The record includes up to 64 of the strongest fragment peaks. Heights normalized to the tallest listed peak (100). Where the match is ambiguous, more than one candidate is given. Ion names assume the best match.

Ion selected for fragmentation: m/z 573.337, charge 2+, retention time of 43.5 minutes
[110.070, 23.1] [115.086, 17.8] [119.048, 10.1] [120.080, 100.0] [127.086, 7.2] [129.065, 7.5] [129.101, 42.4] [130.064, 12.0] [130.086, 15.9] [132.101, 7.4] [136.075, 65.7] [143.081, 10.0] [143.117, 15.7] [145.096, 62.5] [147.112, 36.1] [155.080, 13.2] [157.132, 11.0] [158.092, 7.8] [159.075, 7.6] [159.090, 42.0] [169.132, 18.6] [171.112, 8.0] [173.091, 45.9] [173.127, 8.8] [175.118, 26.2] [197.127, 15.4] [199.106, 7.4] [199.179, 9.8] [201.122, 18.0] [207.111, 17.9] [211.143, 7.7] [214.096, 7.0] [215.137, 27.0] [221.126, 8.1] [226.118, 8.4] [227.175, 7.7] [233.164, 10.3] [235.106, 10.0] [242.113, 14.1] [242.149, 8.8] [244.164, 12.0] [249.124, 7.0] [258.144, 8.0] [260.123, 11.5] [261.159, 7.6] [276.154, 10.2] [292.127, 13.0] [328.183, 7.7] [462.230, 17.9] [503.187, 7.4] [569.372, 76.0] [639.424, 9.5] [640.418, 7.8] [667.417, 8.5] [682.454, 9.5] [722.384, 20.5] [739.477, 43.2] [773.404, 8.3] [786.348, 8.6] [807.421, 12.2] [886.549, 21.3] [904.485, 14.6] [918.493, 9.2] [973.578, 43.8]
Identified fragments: 120.080 (imm. F); 145.096 (a2); 155.080 (b2-18); 158.092 (y1-17); 173.091 (b2); 175.118 (y1); 242.113 (b3-18); 260.123 (b3); 292.127 (int. SFG); 569.372 (y5); 682.454 (y6); 739.477 (y7); 886.549 (y8); 973.578 (y9)
Best hit: TASFGLPLIAR, 99%
Modifications: none
Calculated mass: 1144.6604 Da
Bonds covered: 6 of 10
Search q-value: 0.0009

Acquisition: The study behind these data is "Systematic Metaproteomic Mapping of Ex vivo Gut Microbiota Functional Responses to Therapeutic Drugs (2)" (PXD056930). The enzyme used for digestion was trypsin. Instrument used: Orbitrap Exploris 480. Fragmentation used: HCD.